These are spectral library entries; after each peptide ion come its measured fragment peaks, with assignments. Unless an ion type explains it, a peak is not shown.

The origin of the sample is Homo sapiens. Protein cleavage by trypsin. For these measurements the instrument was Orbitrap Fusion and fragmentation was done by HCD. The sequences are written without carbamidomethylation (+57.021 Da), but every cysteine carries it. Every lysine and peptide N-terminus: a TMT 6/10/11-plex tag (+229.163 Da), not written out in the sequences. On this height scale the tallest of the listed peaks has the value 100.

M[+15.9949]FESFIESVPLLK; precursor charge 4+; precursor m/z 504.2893
> 102.05,12 "imm(E)"
> 120.08,45 "imm(F)"
> 183.15,24 "internal PL-CO"
> 207.11,5 "internal SF-CO"
> 211.14,14 "internal PL"
> 215.14,4 "internal IE-CO"
> 230.17,13 "whole tag"
> 233.16,3 "internal FI-CO"
> 235.11,4 "internal SF"
> 243.13,9 "internal IE"
> 261.16,3 "internal FI"
> 312.16,12 "internal IES-H2O"
> 330.16,6 "internal IES"
> 350.25,27 "y4^2"
> 376.28,71 "y1"
> 377.21,21 "b1"
> 460.28,4 "b2-CH4SO"
> 489.36,100 "y2"
> 496.28,4 "a2"
> 524.27,24 "b2"
> 589.32,9 "b3-CH4SO"
> 602.44,27 "y3"
> 653.32,15 "b3"
> 676.35,10 "b4-CH4SO"
> 699.50,76 "y4"
> 722.34,18 "b4-H2O"
> 740.35,31 "b4"
> 823.42,6 "b5-CH4SO"
> 859.43,7 "a5"
> 869.41,13 "b5-H2O"
> 887.42,60 "b5"
> 1000.50,10 "b6"
> 1198.56,15 "b8-H2O"
> 1216.58,3 "b8"
Confidence: secure, 99%

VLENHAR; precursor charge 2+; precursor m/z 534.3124
> 110.07,78 "imm(H)"
> 112.09,12 "imm(R-NH3)"
> 175.12,100 "y1"
> 230.17,94 "whole tag"
> 301.24,25 "a1"
> 329.24,40 "b1"
> 403.22,12 "b5-NH3^2"
> 411.74,48 "b5^2"
> 442.32,16 "b2"
> 447.26,24 "b6^2"
> 497.26,33 "y4"
> 525.30,15 "precursor-H2O^2"
> 525.80,87 "precursor-NH3^2"
> 571.36,30 "b3"
> 626.30,15 "y5"
> 685.41,71 "b4"
> 722.36,13 "y6-NH3"
> 739.39,53 "y6"
> 822.47,34 "b5"
> 893.51,29 "b6"
Confidence: secure, 99%